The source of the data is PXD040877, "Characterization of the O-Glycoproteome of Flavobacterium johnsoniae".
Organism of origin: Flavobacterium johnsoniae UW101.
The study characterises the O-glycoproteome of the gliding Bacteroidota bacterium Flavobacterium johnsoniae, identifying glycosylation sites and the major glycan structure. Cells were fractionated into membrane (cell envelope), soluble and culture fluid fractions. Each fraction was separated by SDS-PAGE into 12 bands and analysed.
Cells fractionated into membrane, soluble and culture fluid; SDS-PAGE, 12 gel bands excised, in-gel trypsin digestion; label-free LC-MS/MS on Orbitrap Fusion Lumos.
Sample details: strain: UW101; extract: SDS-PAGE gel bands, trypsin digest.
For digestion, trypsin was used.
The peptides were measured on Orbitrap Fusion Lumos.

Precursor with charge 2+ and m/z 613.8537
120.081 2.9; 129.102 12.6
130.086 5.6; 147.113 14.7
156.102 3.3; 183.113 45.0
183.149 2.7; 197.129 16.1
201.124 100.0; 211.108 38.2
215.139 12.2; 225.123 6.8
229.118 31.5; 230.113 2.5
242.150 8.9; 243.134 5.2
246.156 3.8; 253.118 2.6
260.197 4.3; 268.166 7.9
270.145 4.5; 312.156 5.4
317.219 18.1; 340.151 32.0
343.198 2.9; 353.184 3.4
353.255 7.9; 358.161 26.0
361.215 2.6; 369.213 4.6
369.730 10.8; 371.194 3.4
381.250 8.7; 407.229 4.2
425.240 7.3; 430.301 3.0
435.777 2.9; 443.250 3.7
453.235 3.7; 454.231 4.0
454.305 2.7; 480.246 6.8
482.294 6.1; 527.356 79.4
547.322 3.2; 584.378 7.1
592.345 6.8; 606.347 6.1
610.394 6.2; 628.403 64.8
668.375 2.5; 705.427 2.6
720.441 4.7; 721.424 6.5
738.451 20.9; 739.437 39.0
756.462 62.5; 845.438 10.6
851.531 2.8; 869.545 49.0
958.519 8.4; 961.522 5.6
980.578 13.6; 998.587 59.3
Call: EVEIQTPLGIK
P(correct): 99%
PTMs: none
Precursor error: +0.9 ppm
Bond coverage: 9 of 10
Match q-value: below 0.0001
Source protein: Uracil phosphoribosyltransferase (upp, A5FL52)
Residues: 55-65
Observed mass: 1225.693 Da
Matched peaks: 129.102 = y(1)-18; 130.086 = y(1)-17; 147.113 = y(1); 201.124 = a(2); 211.108 = b(2)-18; 215.139 = internal EI-28; 225.123 = internal EI-18; 229.118 = b(2); 230.113 = internal QT; 242.150 = internal IQ; 243.134 = internal EI; 260.197 = y(2); 268.166 = internal PLG; 317.219 = y(3); 340.151 = b(3)-18; 343.198 = internal IQT; 353.184 = internal EIQ-18; 358.161 = b(3); 369.213 = internal TPLG; 369.730 = y(7)-18^2+; 371.194 = internal EIQ; 381.250 = internal PLGI; 430.301 = y(4); 453.235 = b(4)-18; 527.356 = y(5); 610.394 = y(6)-18; 628.403 = y(6); 738.451 = y(7)-18; 739.437 = y(7)-17; 756.462 = y(7); 851.531 = y(8)-18; 869.545 = y(8); 980.578 = y(9)-18; 998.587 = y(9)